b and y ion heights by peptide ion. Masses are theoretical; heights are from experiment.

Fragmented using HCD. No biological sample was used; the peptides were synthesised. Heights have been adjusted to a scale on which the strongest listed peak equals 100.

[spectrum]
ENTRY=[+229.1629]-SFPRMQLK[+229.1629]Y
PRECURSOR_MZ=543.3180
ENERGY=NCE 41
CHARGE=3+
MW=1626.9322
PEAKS
"464.271","100" b2
"539.339","54" y2
"317.202","40" b1
"652.423","37" y3
"911.522","27" y5
"182.081","26" y1
"359.216","22" b4^2
"780.482","22" y4
"656.376","19" y8^2
"582.842","12" y7^2
"1089.608","12" b7
"848.465","9" b5
"488.765","6" b6^2
"545.307","4" b7^2

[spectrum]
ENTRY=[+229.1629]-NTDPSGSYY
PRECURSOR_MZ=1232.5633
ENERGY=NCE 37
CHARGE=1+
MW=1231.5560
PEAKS
"560.288","100" b3
"344.213","22" b1
"445.261","11" b2
"744.373","5" b5
"801.394","5" b6
"888.426","4" b7
"673.283","3" y6
"345.145","2" y2
"657.341","2" b4

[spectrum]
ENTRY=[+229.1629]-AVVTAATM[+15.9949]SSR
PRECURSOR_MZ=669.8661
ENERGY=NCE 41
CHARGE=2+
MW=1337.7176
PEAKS
"301.207","100" b1
"400.276","81" b2
"175.119","76" y1
"499.344","52" b3
"671.429","51" b5
"600.392","41" b4
"742.466","40" b6
"262.151","20" y2
"349.183","18" y3
"843.514","16" b7
"939.456","5" y9

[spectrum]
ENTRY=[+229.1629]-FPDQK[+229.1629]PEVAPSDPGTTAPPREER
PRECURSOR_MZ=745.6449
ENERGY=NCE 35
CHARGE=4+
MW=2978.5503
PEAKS
"605.812","100" y11^2
"885.477","31" b12^2
"377.239","16" b1
"589.318","16" b3
"304.162","15" y2
"735.922","14" b9^2
"175.119","11" y1
"650.869","11" b7^2
"537.821","10" b5^2
"700.403","8" b8^2
"1210.617","6" y11
"783.411","5" y6
"392.209","4" y6^2
"953.469","4" y18^2
"717.377","3" b4
"755.368","3" y14^2
"868.447","3" y22^3
"427.728","2" y7^2
"827.964","2" b11^2
"433.204","1" y3
"840.421","1" y16^2
"854.448","1" y7
"892.806","1" b21^3
"935.820","1" b22^3
"955.496","1" y8
"962.514","1" b14^2
"1056.543","1" y9
"1074.635","1" b5

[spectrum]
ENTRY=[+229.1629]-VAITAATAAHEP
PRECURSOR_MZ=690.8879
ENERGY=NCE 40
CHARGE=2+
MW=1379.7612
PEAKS
"999.604","100" b9
"685.445","91" b5
"756.482","78" b6
"857.529","67" b7
"513.360","60" b3
"614.407","60" b4
"928.567","53" b8
"400.276","46" b2
"329.239","28" b1
"116.071","12" y1
"382.172","12" y3
"568.835","9" b10^2
"633.356","6" b11^2